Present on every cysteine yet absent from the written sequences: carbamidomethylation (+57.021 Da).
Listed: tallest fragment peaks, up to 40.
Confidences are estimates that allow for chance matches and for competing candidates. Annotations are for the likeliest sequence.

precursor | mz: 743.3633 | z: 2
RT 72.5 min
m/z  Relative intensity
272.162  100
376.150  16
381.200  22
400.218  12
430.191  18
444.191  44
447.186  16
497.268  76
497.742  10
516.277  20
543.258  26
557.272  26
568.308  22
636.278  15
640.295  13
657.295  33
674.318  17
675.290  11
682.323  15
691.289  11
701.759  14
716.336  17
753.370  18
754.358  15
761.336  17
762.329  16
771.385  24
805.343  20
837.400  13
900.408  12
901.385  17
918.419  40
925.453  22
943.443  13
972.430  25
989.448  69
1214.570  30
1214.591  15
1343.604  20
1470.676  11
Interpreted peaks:
272.162: y3 +PGV
400.218: y4 +Q
497.268: y5 +P
568.308: y6 +A
943.443: y9 +DLM[Oxidation]
430.191: b4
771.385: b7 +IDL
918.419: b8 +M[Oxidation]
989.448: b9 +A
1214.570: b11 +PQ
925.453: y9-H2O
640.295: b6-H2O
753.370: b7-H2O
754.358: b7-NH3
900.408: b8-H2O
901.385: b8-NH3
972.430: b9-NH3
376.150: internal DLM[Oxidation]
444.191: internal M[Oxidation]APQ
447.186: internal DLM[Oxidation]A
Leading candidate: NLSDIDLM[Oxidation]APQPGV (confidence 0.99)
From protein: Mitochondrial import receptor subunit TOM6 homolog (TOMM6, Q56JY4)
Protein positions: 61-74
Protein's organism: Bos taurus
Observed mass: 1484.712 Da

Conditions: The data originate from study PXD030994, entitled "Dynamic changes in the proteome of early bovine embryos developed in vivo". Species: Bos taurus. Enzyme: trypsin. The measurements were made on timsTOF Pro.